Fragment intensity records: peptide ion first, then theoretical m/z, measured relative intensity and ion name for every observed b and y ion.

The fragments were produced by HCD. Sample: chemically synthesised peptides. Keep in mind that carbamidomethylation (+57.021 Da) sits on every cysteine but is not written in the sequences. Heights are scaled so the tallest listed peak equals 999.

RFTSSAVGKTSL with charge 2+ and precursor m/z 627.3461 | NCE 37
Mz = 132.102 | i = 60 | assignment = y1+; Mz = 219.134 | i = 210 | assignment = y2+
Mz = 304.177 | i = 20 | assignment = b2+; Mz = 320.182 | i = 60 | assignment = y3+
Mz = 325.666 | i = 10 | assignment = b6++; Mz = 375.201 | i = 10 | assignment = b7++
Mz = 405.224 | i = 20 | assignment = b3+; Mz = 448.277 | i = 60 | assignment = y4+
Mz = 467.759 | i = 20 | assignment = b9++; Mz = 492.257 | i = 40 | assignment = b4+
Mz = 505.298 | i = 80 | assignment = y5+; Mz = 518.283 | i = 619 | assignment = b10++
Mz = 561.799 | i = 140 | assignment = b11++; Mz = 579.289 | i = 130 | assignment = b5+
Mz = 650.326 | i = 729 | assignment = b6+; Mz = 749.394 | i = 999 | assignment = b7+
Mz = 762.436 | i = 50 | assignment = y8+; Mz = 806.416 | i = 969 | assignment = b8+
Mz = 934.510 | i = 669 | assignment = b9+; Mz = 1035.558 | i = 30 | assignment = b10+

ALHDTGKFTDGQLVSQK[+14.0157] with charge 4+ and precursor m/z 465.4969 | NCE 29
Mz = 161.128 | i = 100 | assignment = y1+; Mz = 185.128 | i = 10 | assignment = b2+
Mz = 188.613 | i = 10 | assignment = y3++; Mz = 238.147 | i = 70 | assignment = y4++
Mz = 289.187 | i = 90 | assignment = y2+; Mz = 294.689 | i = 30 | assignment = y5++
Mz = 322.187 | i = 110 | assignment = b3+; Mz = 376.219 | i = 999 | assignment = y3+
Mz = 381.852 | i = 10 | assignment = b11+++; Mz = 435.727 | i = 10 | assignment = b8++
Mz = 437.214 | i = 80 | assignment = b4+; Mz = 475.287 | i = 829 | assignment = y4+
Mz = 486.251 | i = 50 | assignment = b9++; Mz = 538.262 | i = 40 | assignment = b5+
Mz = 543.764 | i = 120 | assignment = b10++; Mz = 572.275 | i = 110 | assignment = b11++
Mz = 588.372 | i = 340 | assignment = y5+; Mz = 595.283 | i = 30 | assignment = b6+
Mz = 636.304 | i = 220 | assignment = b12++; Mz = 692.846 | i = 50 | assignment = b13++
Mz = 723.378 | i = 40 | assignment = b7+; Mz = 971.495 | i = 10 | assignment = b9+
Mz = 1271.601 | i = 10 | assignment = b12+

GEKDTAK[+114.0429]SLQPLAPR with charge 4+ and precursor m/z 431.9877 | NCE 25
Mz = 175.119 | i = 80 | assignment = y1+; Mz = 187.071 | i = 50 | assignment = b2+
Mz = 272.172 | i = 230 | assignment = y2+; Mz = 277.176 | i = 539 | assignment = y5++
Mz = 301.643 | i = 10 | assignment = b6++; Mz = 311.154 | i = 10 | assignment = b8+++
Mz = 343.209 | i = 659 | assignment = y3+; Mz = 348.849 | i = 20 | assignment = b9+++
Mz = 375.224 | i = 10 | assignment = y9+++; Mz = 391.535 | i = 40 | assignment = b10+++
Mz = 422.712 | i = 60 | assignment = b7++; Mz = 423.886 | i = 10 | assignment = b11+++
Mz = 430.193 | i = 40 | assignment = b4+; Mz = 456.293 | i = 230 | assignment = y4+
Mz = 466.228 | i = 100 | assignment = b8++; Mz = 485.260 | i = 20 | assignment = b13+++
Mz = 522.770 | i = 170 | assignment = b9++; Mz = 553.346 | i = 999 | assignment = y5+
Mz = 562.333 | i = 20 | assignment = y9++; Mz = 586.799 | i = 300 | assignment = b10++
Mz = 602.278 | i = 110 | assignment = b6+; Mz = 635.325 | i = 60 | assignment = b11++
Mz = 681.404 | i = 10 | assignment = y6+; Mz = 691.867 | i = 20 | assignment = b12++
Mz = 844.416 | i = 90 | assignment = b7+; Mz = 931.448 | i = 40 | assignment = b8+
Mz = 1044.532 | i = 20 | assignment = b9+

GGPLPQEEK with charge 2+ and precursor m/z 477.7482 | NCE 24
Mz = 115.050 | i = 20 | assignment = b2+; Mz = 147.113 | i = 20 | assignment = y1+
Mz = 212.103 | i = 250 | assignment = b3+; Mz = 276.155 | i = 20 | assignment = y2+
Mz = 315.658 | i = 20 | assignment = y5++; Mz = 325.187 | i = 100 | assignment = b4+
Mz = 405.198 | i = 20 | assignment = y3+; Mz = 420.727 | i = 669 | assignment = y7++
Mz = 449.237 | i = 30 | assignment = y8++; Mz = 533.257 | i = 20 | assignment = y4+
Mz = 630.309 | i = 999 | assignment = y5+; Mz = 743.393 | i = 70 | assignment = y6+
Mz = 840.446 | i = 120 | assignment = y7+